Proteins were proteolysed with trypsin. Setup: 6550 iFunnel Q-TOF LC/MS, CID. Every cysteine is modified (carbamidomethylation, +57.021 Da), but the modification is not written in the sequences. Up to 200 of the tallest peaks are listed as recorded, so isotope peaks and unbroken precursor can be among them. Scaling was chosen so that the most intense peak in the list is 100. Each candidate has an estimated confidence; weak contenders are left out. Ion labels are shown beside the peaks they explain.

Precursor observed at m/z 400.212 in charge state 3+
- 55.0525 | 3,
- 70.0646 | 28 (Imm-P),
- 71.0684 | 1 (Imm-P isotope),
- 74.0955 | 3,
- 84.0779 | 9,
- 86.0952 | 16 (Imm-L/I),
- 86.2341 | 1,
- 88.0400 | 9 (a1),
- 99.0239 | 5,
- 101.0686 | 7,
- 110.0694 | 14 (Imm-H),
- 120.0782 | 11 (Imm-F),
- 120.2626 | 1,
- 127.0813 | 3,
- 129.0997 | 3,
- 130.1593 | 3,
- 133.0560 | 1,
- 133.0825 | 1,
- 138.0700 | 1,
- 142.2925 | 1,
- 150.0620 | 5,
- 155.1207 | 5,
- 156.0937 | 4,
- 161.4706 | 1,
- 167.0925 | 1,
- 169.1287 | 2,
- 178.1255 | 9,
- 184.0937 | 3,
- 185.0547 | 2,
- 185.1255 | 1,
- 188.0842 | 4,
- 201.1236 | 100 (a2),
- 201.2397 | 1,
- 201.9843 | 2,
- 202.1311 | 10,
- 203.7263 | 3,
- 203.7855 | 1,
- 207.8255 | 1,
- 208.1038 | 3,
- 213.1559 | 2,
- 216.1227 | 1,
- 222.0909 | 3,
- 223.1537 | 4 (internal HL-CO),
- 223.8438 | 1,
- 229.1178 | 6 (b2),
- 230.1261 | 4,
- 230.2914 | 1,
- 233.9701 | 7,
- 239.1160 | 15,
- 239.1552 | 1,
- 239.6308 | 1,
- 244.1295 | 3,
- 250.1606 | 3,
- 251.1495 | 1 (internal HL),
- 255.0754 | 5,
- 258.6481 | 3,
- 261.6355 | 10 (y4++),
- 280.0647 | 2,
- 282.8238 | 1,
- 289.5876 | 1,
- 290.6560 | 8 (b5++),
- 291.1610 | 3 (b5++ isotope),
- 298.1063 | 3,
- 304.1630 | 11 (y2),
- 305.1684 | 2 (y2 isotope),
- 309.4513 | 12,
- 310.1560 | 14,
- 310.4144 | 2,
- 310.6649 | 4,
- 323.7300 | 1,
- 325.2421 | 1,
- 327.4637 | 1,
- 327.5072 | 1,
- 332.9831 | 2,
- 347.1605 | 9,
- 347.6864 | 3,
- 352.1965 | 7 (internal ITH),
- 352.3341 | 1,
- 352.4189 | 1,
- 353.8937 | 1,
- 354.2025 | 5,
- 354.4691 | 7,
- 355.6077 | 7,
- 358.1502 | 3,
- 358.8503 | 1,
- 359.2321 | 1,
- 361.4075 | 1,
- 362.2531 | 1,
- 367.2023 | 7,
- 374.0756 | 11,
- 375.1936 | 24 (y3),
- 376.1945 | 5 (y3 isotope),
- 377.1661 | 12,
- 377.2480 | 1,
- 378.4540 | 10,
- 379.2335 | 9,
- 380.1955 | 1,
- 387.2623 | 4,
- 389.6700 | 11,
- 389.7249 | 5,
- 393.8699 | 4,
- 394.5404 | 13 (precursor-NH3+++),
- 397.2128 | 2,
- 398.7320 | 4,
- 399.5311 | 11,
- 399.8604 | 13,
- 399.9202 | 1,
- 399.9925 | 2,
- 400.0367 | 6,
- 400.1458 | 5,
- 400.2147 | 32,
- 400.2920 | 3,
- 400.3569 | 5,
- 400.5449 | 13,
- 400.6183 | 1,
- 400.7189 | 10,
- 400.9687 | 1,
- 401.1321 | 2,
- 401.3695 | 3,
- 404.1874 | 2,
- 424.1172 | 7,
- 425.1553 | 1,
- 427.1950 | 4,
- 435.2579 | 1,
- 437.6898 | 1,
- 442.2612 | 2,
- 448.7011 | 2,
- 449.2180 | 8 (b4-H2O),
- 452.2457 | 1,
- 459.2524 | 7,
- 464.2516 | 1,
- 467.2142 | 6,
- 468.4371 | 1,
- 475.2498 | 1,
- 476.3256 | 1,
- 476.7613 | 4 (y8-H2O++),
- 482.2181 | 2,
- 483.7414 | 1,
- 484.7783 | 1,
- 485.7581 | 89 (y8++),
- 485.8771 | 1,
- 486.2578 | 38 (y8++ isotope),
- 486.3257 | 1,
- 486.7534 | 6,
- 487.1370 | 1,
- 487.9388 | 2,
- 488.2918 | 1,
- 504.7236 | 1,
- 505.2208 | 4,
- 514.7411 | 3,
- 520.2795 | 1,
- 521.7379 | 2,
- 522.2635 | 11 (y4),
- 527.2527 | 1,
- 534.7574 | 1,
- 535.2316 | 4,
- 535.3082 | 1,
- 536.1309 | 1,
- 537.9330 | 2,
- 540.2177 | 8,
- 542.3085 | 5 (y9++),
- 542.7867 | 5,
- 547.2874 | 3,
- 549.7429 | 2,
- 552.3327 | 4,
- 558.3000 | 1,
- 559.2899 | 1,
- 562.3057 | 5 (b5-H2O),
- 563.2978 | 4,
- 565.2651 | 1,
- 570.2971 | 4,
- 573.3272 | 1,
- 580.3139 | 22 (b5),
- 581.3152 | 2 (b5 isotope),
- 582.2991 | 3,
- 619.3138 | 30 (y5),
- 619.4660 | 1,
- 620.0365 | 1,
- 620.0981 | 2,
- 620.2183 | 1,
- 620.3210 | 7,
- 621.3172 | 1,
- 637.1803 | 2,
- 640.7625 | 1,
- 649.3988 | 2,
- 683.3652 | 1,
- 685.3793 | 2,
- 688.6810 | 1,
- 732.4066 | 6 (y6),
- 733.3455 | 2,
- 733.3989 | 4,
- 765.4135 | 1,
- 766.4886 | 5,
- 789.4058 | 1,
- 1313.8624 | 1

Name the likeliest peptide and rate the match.
DITHLPFAER
Certainty: confident
Close rivals: -

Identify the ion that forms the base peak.
That's a2 at m/z 201.1236, in other words the first 2 residues (DI), charge 1+, minus CO.

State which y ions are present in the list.
y2, y3, y4, y5, y6, y8 and y9.

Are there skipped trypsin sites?
None.

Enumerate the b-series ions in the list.
b2 and b5.